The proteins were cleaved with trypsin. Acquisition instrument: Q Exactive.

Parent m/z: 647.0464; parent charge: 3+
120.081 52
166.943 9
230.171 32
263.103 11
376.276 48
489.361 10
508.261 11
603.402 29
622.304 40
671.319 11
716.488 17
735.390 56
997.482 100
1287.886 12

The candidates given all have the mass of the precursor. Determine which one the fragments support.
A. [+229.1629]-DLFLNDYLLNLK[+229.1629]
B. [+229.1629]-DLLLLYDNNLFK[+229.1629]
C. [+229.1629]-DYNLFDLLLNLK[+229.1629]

C = [+229.1629]-DYNLFDLLLNLK[+229.1629].

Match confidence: 0.99
Peak assignments: 376.276 (y1 +K[+229.1629]), 489.361 (y2 +L), 603.402 (y3 +N), 716.488 (y4 +L), 508.261 (b2 +[+229.1629]-DY), 622.304 (b3 +N), 735.390 (b4 +L), 997.482 (b6 +FD), 263.103 (internal FD), 120.081 (immonium F), 230.171 (cleaved tag)